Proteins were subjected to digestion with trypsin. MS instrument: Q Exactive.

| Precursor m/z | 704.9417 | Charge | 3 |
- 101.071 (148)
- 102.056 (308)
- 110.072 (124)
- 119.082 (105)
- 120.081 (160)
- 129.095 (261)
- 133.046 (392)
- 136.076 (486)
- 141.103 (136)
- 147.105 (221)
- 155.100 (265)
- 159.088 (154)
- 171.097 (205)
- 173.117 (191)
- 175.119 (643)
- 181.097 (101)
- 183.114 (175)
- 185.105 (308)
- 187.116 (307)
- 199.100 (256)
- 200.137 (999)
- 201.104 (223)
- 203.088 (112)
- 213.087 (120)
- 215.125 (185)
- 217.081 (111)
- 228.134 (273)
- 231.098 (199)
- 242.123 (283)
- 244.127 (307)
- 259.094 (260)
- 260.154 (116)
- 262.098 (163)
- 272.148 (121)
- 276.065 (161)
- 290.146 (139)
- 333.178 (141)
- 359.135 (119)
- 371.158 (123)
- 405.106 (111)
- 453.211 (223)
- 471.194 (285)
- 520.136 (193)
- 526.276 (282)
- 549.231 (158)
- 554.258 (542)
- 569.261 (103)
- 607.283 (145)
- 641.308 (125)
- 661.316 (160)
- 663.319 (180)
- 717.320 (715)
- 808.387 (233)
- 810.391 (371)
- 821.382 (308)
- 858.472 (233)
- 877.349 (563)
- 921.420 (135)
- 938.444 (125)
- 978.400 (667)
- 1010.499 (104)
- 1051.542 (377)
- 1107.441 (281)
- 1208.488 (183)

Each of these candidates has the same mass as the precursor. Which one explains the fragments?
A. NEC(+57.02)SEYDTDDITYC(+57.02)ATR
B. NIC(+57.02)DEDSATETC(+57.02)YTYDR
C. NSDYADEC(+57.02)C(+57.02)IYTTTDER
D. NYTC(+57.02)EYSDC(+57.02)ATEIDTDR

B
In terms of matched b and y ions, the counts are 1 for A, 10 for B, 1 for C and 2 for D.

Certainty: confident, 99%
Assignments:
mz,ion
102.06,Imm-E
136.08,Imm-Y
175.12,y1
200.14,a2
228.13,b2
290.15,y2
405.11,internal-C(+57.02)DE
453.21,y3
520.14,internal-C(+57.02)DED
554.26,y4
717.32,y5
877.35,y6
978.40,y7
1107.44,y8
1208.49,y9